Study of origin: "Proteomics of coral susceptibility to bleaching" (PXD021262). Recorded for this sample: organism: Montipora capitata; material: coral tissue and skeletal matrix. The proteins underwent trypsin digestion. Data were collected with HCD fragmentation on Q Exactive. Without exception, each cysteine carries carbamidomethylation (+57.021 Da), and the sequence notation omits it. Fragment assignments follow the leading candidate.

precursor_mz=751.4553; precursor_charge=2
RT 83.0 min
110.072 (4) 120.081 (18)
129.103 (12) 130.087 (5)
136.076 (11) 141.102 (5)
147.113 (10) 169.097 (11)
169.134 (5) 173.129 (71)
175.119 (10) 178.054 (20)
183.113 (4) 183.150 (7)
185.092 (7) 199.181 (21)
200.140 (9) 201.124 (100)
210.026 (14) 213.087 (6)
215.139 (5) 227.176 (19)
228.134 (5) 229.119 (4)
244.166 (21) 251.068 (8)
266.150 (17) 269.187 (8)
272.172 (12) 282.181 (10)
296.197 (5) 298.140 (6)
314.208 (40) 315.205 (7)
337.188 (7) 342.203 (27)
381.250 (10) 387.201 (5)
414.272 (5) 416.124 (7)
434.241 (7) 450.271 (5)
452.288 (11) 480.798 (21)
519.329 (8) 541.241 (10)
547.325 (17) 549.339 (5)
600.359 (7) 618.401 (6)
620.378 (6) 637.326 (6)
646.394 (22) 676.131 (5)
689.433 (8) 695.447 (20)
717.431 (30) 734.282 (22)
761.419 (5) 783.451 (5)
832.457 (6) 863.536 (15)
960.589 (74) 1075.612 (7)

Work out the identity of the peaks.
147.11 is y1; 244.17 is y2; 315.21 is y3; 414.27 is y4; 695.45 is y7; 863.54 is y9; 960.59 is y10; 480.80 is y10^2+; 1075.61 is y11; 201.12 is b2; 314.21 is b3; 129.10 is y1-H2O; 130.09 is y1-NH3; 183.11 is b2-H2O; 296.20 is b3-H2O; 173.13 is a2; 141.10 is internal PA-CO; 169.10 is internal PA; 185.09 is internal DP-CO; 199.18 is internal IL-CO; 213.09 is internal DP; 227.18 is internal IL; 229.12 is internal LD; 266.15 is internal PPA; 282.18 is internal PAL; 337.19 is internal PAPA; 342.20 is internal LLD; 381.25 is internal PALV; 434.24 is internal PPAPA; 450.27 is internal PAPAL; 452.29 is internal PALVA; 547.33 is internal PPAPAL; 549.34 is internal PAPALV

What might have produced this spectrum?
SILLDPPAPALVAPK (prob. 0.99)

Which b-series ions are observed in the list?
b2 and b3.

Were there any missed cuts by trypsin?
The peptide contains none.

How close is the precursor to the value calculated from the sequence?
The error is +3.0 ppm relative to the theoretical m/z of 751.4531.